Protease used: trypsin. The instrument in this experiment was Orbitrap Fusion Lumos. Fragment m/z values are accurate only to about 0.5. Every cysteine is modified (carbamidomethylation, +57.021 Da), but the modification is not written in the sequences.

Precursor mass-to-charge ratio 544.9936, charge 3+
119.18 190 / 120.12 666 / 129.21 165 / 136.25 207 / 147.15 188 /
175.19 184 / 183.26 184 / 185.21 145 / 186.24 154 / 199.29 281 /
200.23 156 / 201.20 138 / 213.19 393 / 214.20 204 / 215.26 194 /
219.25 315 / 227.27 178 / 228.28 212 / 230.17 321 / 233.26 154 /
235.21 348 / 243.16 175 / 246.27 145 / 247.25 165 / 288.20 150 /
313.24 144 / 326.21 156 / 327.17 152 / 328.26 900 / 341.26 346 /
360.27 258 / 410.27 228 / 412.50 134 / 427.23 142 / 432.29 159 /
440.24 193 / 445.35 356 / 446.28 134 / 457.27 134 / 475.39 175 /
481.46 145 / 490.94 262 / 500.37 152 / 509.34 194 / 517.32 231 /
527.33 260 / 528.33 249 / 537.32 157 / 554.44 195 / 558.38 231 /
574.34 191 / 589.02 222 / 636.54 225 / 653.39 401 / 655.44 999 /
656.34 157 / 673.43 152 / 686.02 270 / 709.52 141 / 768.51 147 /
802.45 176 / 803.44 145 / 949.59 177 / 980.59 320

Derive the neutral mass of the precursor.
1631.959 Da. Working: subtract the proton mass 1.00728 from the m/z, then multiply by 3.

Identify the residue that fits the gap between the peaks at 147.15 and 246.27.
The residue mass of valine (V) is 99.07, which matches the gap of 99.12.

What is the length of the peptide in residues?
It contains 15 residues.

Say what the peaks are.
147.15: y1, 246.27: y2, 445.35: y4, 558.38: y5, 655.44: y6, 328.26: y6^2+, 768.51: y7, 980.59: y9, 490.94: y9^2+, 227.27: b2, 341.26: b3, 440.24: b4, 554.44: b5, 653.39: b6, 537.32: b5-NH3, 199.29: a2, 313.24: a3, 446.28: y4 13C, 656.34: y6 13C

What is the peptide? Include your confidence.
ILNVNVPDLPLAQVK
Conf.: 0.99

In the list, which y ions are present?
y1, y2, y4, y5, y6, y7 and y9.

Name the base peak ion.
At m/z 655.44: y6, corresponding to the last 6 residues (PLAQVK), charge 1+.

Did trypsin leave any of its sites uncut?
Zero missed sites.